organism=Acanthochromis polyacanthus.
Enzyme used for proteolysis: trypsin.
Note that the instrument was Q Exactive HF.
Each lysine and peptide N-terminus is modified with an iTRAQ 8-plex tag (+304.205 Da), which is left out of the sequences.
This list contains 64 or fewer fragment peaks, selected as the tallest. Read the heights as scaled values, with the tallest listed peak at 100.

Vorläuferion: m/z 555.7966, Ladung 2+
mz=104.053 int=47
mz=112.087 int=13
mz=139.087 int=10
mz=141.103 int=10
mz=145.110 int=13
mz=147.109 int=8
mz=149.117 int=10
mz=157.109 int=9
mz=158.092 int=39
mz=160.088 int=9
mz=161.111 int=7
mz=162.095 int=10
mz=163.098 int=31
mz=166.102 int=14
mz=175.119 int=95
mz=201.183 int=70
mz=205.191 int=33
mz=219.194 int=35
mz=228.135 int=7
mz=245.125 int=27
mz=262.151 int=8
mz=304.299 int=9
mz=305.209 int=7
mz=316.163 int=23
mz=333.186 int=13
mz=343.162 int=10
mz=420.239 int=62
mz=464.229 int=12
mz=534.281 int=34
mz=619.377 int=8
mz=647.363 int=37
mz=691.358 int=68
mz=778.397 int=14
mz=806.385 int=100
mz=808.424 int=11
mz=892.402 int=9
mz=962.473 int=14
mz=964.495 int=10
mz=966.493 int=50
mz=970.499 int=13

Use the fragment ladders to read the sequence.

The precursor at m/z 555.7966, charge 2+, has a neutral mass of 1109.579 Da.

y ladder from the C-terminus, baseline water + proton = 19.018:
y1 175.119: +156.101 = R
y2 262.151: +87.032 = S
y3 333.186: +71.035 = A
y4 464.229: +131.043 = M
y6 691.358: +227.129 = maybe A + R, or L/I + N, or Q + V; order not shown
The last y ion falls 419.23 short of MH+, which corresponds to D with the terminal +304.21

Reading from the N-terminal end, the b series starts at a proton (1.007):
b1 420.239: +419.232 = D with the terminal +304.21
b2 534.281: +114.042 = N
b3 647.363: +113.082 = L/I
b4 778.397: +131.034 = M
Subtract the last b ion from the whole peptide (MH+, less water): 314.18 = a gap, not read here

The peptide that matches is DNLMASR, with a calculated mass of 1109.581 Da. These steps cannot tell L from I.

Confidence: almost certain, 99%
What each peak is:
* 104.05 = imm M
* 112.09 = imm R-NH3
* 157.11 = y1-H2O
* 158.09 = y1-NH3
* 175.12 = y1
* 228.14 = internal NL
* 245.13 = y2-NH3
* 262.15 = y2
* 316.16 = y3-NH3
* 333.19 = y3
* 420.24 = b1
* 464.23 = y4
* 534.28 = b2
* 619.38 = a3
* 647.36 = b3
* 691.36 = y6
* 778.40 = b4